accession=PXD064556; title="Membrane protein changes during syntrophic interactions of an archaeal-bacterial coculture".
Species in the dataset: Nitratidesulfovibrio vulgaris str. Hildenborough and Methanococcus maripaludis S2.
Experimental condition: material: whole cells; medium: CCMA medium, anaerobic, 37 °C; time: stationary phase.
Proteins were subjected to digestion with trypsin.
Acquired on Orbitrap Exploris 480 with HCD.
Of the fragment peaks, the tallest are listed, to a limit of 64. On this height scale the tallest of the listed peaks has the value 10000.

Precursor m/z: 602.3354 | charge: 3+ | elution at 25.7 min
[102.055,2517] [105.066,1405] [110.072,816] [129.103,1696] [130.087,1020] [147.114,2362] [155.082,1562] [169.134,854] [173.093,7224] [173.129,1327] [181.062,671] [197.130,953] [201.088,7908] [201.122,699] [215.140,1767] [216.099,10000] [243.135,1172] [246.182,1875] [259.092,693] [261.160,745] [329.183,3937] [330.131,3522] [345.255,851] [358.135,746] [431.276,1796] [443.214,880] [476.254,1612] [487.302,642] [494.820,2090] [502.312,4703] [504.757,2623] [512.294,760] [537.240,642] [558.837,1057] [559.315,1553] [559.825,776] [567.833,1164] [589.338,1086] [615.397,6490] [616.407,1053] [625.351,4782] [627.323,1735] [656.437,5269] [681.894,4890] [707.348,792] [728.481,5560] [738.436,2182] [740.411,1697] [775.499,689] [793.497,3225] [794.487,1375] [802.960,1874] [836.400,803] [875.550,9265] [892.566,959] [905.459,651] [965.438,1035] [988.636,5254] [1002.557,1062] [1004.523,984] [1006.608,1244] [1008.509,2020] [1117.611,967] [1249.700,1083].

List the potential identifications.
AEELLDQNVHPTIVVK (almost certain, 99%)

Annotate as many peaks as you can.
immonium E at 102.055, immonium H at 110.072, y1-18 at 129.103, y1-17 at 130.087, y1 at 147.114, a2 at 173.093, y3(2+) at 173.129, TI-18 internal at 197.130, b2 at 201.088, TI internal at 215.140, EL internal at 243.135, y2 at 246.182, EE internal at 259.092, b3 at 330.131, y3 at 345.255, DQN internal at 358.135, b4 at 443.214, y10-18(2+) at 558.837, y10(2+) at 567.833, y11(2+) at 625.351, y6 at 656.437, y12(2+) at 681.894, y13(2+) at 738.436, y7 at 793.497, y14(2+) at 802.960, y8 at 892.566, y9 at 1006.608, y11 at 1249.700
Apparently also in the isolation window: SQIFLLAAGRK [z=2] - b2 at 216.099, b3 at 329.183, y4 at 431.276, b4 at 476.254, y5 at 502.312, b5 at 589.338, y6 at 615.397, y7 at 728.481, y8 at 875.550, y9 at 988.636